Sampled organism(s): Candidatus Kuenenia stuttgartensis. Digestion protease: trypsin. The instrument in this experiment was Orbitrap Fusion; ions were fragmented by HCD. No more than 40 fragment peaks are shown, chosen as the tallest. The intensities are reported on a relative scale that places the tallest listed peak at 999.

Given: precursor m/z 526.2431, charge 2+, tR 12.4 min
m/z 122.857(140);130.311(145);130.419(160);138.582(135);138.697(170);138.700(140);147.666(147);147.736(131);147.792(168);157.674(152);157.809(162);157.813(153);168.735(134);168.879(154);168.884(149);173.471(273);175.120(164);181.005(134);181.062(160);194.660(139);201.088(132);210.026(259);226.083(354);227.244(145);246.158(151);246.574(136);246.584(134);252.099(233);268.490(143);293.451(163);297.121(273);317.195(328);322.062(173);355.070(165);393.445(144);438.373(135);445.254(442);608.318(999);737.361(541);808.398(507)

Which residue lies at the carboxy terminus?
Arginine (R)

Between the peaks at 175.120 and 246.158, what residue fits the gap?
Taking the difference yields 71.038, in agreement with alanine (A), residue mass 71.037.

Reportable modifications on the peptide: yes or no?
No modification to report.

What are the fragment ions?
y1 = 175.120, internal AE = 201.088, b2-H2O = 226.083, y2 = 246.158, b3-H2O = 297.121, y3 = 317.195, y4 = 445.254, y5 = 608.318, y6 = 737.361, y7 = 808.398

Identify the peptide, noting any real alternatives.
  ENAEYQAAR | 99%

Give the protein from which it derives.
Transcription elongation factor GreA (greA, Q1PYP5, Kuenenia stuttgartiensis), residues 627 to 635.